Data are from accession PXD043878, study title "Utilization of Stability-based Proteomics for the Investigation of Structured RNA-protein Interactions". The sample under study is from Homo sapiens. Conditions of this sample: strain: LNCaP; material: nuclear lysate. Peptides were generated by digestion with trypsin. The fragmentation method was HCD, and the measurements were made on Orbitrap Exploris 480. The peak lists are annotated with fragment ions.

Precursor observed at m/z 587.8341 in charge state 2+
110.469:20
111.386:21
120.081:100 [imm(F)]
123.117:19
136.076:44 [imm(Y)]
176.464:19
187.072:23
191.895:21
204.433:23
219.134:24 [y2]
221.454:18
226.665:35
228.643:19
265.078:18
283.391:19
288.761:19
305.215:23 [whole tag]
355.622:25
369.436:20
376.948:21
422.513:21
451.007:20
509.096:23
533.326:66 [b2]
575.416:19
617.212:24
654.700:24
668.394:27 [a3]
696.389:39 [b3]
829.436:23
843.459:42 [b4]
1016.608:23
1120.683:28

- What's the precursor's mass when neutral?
  1173.654 Da, which is the difference m/z − 1.00728 multiplied by 2.

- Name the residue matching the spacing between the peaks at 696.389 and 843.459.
  Peak-to-peak difference 147.070; matches phenylalanine (F), residue mass 147.068.

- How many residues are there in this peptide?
  Peptide length = 7 residues.

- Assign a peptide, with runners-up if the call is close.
  1) (tmtpro)-LDYFLLS | very likely, 90%

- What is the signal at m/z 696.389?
  The peak at m/z 696.389 is the ion b3, which here means the first 3 residues (LDY), charge 1+.

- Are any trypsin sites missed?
  No, none.

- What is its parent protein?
  DNA repair nuclease/redox regulator APEX1 (APEX1, P27695), residues 282 to 288.